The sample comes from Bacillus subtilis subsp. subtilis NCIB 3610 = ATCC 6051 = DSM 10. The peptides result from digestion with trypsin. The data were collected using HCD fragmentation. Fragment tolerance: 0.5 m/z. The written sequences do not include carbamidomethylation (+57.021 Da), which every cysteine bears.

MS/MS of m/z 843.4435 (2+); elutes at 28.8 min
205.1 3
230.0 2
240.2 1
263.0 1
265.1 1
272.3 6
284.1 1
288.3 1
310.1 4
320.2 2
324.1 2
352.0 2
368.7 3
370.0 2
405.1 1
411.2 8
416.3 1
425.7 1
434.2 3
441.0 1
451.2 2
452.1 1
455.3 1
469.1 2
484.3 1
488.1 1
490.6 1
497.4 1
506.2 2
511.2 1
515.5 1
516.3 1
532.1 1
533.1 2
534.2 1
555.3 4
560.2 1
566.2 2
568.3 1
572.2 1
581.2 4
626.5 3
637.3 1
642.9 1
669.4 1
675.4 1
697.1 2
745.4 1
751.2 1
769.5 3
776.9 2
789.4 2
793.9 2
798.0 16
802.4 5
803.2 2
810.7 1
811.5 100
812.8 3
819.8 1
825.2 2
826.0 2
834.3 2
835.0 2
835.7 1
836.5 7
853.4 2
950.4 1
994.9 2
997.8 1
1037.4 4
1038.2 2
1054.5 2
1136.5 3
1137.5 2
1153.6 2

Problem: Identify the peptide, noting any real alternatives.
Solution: M[+15.9949]GTQVVSNPLAGSRPR
Conf.: near certain, 99%

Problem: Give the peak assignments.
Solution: b2 (205.1), y2 (272.3), y3-17 (411.2), b4 (434.2), b5 (533.1), y5-17 (555.3), y8-17 (836.5), y8 (853.4), y10 (1054.5), y11-17 (1136.5), y11-17 13C (1137.5)